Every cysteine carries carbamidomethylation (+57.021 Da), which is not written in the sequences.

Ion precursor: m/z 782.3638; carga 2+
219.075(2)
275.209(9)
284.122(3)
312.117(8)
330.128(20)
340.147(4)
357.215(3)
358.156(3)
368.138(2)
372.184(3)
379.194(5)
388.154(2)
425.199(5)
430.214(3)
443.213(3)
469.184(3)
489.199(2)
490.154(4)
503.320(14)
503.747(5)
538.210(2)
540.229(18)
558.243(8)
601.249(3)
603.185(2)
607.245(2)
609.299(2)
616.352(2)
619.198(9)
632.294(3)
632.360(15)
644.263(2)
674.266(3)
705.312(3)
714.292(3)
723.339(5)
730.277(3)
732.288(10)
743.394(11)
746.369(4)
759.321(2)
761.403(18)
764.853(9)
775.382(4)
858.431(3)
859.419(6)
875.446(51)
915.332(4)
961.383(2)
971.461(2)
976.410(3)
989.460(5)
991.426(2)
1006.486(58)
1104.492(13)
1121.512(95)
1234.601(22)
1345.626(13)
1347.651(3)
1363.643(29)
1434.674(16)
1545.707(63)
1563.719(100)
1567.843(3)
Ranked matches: {"EAELDMNEELDKK": "high"}
Mods: none | Theoretical neutral mass: 1562.7134 Da | Explained intensity: 74% | Bonds covered: 10 of 12 | Neutral mass: 1562.713 Da | Residues the ladder does not order: L10-D11
Annotation: prec 1563.72, y(9) 1121.51, y(8) 1006.49, y(7) 875.45, y(11) 1363.64, y(10) 1234.60, b(3) 330.13, b(5)-H2O 540.23, y(6) 761.40, y(12) 1434.67, y(5) 632.36, y(4) 503.32, y(11)-H2O 1345.63, y(9)-NH3 1104.49, y(6)-H2O 743.39, y(2) 275.21, b(3)-H2O 312.12, b(5) 558.24, y(8)^2 503.75, y(8)-NH3 989.46, b(4)-H2O 425.20, b(8)-NH3 915.33, y(7)-NH3 858.43, b(4) 443.21, internal LDK 357.22, internal ELDM 489.20

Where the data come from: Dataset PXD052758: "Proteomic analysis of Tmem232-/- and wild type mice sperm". The sample comes from Mus musculus. Sample conditions: material: sperm from caudal epididymis; time: 8 weeks old; multiplexed genotypes: Tmem232 knockout and wild type. Cleavage enzyme: trypsin. Instrument: timsTOF Pro. Charge deconvolution was applied to those fragments whose charge was readable.